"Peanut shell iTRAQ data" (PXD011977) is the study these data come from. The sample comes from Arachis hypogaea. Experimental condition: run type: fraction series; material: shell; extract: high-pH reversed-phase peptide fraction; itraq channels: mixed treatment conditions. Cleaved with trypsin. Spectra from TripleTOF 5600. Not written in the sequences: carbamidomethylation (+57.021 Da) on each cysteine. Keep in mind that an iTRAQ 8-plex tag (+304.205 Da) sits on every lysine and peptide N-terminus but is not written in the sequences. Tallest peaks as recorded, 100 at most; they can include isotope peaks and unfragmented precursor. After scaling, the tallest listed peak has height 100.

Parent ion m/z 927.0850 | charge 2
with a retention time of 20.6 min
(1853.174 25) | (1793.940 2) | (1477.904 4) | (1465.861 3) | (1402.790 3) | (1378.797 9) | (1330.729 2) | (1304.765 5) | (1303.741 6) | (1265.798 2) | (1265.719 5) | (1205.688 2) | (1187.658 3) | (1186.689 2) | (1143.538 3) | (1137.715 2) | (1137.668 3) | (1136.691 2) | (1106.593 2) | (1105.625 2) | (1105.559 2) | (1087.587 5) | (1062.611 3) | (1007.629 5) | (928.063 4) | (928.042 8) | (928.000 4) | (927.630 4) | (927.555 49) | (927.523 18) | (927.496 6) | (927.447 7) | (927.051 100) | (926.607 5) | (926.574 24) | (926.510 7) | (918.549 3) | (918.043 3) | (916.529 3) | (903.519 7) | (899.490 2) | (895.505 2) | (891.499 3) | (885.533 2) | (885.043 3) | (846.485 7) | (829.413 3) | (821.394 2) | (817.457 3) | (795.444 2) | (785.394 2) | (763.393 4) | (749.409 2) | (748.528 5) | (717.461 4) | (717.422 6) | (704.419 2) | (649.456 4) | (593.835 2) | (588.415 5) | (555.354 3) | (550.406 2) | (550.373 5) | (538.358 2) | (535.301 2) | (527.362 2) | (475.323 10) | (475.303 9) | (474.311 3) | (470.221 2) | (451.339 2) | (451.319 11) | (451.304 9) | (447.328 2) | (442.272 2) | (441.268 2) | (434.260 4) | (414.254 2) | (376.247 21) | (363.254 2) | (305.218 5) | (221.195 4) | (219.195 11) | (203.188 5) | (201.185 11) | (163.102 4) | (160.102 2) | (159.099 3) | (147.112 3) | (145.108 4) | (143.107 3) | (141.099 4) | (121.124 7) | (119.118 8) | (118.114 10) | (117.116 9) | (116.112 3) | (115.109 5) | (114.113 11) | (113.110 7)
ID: AVLEEGTTVVVK
Estimated confidence: very strong
Modifications: only the fixed ones | Formula: C69[13C]14H145N19[15N]2O25 | Monoisotopic mass: 1852.1131 Da | Matched intensity: 27% | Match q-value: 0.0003 | Precursor neutral mass: 1852.155 Da | Order not shown by the fragments: none
Marked peaks: tag reporter 113.110 | tag reporter 114.113 | tag reporter 115.109 | tag reporter 116.112 | tag reporter 117.116 | tag reporter 118.114 | tag reporter 119.118 | b1 376.247 | a2 447.328 | y1 451.319 | b2 475.323 | b3 588.415 | y3 649.456 | y4 748.528 | b5 846.485 | b6 903.519 | precursor-H2O^2 918.043 | precursor-H2O^2 M+1 918.549 | y7 1007.629 | b8-H2O 1087.587 | b8 1105.625 | y8 1136.691 | y9 1265.719 | b10 1303.741 | y10 1378.797 | b11 1402.790 | y11 1477.904